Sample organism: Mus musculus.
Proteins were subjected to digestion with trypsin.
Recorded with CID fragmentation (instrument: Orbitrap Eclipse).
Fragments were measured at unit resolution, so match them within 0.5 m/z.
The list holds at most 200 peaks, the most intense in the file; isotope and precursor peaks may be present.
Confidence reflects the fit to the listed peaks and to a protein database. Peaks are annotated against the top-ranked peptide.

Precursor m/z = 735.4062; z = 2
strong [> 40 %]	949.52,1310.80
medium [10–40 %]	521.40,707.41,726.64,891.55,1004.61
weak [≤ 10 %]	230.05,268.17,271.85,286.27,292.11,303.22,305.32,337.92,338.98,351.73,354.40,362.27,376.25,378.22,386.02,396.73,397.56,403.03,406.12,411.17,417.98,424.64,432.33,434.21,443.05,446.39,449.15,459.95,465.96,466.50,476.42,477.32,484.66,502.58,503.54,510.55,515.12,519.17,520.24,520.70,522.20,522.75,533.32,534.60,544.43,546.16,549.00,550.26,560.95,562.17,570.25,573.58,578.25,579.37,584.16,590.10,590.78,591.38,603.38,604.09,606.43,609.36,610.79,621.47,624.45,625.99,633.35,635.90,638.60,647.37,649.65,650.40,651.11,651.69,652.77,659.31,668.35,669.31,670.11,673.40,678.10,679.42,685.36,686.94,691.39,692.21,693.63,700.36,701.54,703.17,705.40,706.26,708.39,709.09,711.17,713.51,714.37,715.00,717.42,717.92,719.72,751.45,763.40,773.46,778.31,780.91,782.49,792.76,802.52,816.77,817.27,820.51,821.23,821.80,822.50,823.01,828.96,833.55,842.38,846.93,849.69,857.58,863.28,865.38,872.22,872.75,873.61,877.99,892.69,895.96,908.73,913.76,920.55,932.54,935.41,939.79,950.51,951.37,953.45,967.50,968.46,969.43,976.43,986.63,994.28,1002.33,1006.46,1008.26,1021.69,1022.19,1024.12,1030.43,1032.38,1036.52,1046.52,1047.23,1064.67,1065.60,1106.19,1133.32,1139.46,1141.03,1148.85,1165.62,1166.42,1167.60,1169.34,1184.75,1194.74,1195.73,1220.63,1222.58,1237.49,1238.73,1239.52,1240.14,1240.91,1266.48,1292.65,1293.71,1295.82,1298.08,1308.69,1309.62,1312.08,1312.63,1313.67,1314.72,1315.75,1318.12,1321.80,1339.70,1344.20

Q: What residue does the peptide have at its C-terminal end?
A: R = arginine.

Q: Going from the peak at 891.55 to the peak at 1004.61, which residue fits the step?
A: The residue mass of leucine or isoleucine (L/I) is 113.08, which matches the gap of 113.06.

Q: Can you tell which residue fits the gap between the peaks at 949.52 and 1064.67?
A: Measured gap 115.15 versus residue mass 115.03: a match to aspartate (D).

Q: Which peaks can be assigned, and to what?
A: y4 = 579.37, y5 +A = 650.40, y6 +I = 763.40, y7 +W = 949.52, y8 +D = 1064.67, b2 +(tmtpro)-TD = 521.40, b3 +W = 707.41, b4 +I = 820.51, b5 +A = 891.55, b6 +I = 1004.61, b7 +Y = 1167.60, b8 +Q = 1295.82, y3-NH3 = 449.15, prec-H2O^2 = 726.64, b3+i = 708.39, b5+i = 892.69, y7+i = 950.51, y8+i = 1065.60

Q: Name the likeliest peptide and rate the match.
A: (tmtpro)-TDWIAIYQR
ID confidence: very strong, 99%

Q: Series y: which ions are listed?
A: y4, y5, y6, y7 and y8.

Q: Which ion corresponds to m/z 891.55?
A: The peak at m/z 891.55 comes from b5, that is, the first 5 residues (TDWIA), charge 1+.

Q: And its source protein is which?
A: cAMP-dependent protein kinase catalytic subunit alpha (Prkaca, P05132), residues 301 to 309 (shared; other genes: 1).

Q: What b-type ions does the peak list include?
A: b2, b3, b4, b5, b6, b7 and b8.